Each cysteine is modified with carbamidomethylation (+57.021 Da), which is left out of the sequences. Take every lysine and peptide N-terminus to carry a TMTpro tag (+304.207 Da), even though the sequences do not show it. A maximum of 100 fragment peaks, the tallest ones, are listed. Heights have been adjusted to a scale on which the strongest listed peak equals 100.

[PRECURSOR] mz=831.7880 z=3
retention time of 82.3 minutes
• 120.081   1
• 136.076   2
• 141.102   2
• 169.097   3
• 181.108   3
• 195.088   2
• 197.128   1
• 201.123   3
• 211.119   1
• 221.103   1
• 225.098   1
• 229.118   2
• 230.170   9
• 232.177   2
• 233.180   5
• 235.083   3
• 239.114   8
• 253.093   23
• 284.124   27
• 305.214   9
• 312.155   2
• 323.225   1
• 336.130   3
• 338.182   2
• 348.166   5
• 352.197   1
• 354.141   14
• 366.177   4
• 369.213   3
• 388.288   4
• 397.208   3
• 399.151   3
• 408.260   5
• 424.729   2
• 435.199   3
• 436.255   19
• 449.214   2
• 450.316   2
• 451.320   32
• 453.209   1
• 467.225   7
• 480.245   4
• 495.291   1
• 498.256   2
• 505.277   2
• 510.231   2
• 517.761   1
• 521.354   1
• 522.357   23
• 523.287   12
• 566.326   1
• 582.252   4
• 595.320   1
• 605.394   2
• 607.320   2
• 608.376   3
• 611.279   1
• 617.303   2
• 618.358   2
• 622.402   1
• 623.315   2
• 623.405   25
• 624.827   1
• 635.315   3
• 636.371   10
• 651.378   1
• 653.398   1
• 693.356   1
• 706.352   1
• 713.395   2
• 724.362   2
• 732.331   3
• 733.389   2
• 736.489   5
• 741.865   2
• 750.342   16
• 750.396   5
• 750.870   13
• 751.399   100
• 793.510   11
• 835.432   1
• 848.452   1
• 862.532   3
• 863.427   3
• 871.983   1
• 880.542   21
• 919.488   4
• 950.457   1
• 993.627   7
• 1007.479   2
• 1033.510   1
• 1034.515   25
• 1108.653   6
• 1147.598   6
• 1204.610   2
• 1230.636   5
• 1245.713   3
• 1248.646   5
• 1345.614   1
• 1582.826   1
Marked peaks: 451.32: y1 | 522.36: y2 | 623.41: y3 | 736.49: y4 | 793.51: y5 | 880.54: y6 | 993.63: y7 | 1108.65: y8 | 1245.71: y9 | 871.98: y14++ | 436.26: b1 | 523.29: b2 | 636.37: b3 | 751.40: b4 | 848.45: b5 | 919.49: b6 | 1034.52: b7 | 1147.60: b8 | 1248.65: b9 | 693.36: b10++ | 750.87: b11++ | 605.39: y3-H2O | 862.53: y6-H2O | 505.28: b2-H2O | 618.36: b3-H2O | 733.39: b4-H2O | 1230.64: b9-H2O | 741.87: b11-H2O++ | 408.26: a1 | 495.29: a2 | 608.38: a3 | 141.10: internal PA-CO | 169.10: internal PA | 201.12: internal SL | 211.12: internal TH-CO | 221.10: internal TH-H2O | 225.10: internal HD-CO | 229.12: internal LD | 239.11: internal TH | 253.09: internal HD | 284.12: internal DPA | 336.13: internal THD-H2O | 352.20: internal LTH | 354.14: internal THD | 366.18: internal HDI | 397.21: internal LDPA | 399.15: internal DPAD | 453.21: internal HDIS | 467.23: internal DLTH | 498.26: internal PADLT | 635.32: internal PADLTH | 305.21: cleaved tag
Proposed sequence: MSLDPADLTHDISGLTAK 99%
PTMs: only the fixed ones | Monoisotopic mass: 2492.3442 Da | Precursor error: -0.8 ppm | Backbone bonds with an ion: 17 of 17 | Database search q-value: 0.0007 | Residues the ladder does not order: none

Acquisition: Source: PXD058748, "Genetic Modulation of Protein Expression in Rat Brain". Species: Rattus norvegicus. Digestion of the proteins employed trypsin. Instrument: Orbitrap Fusion, HCD.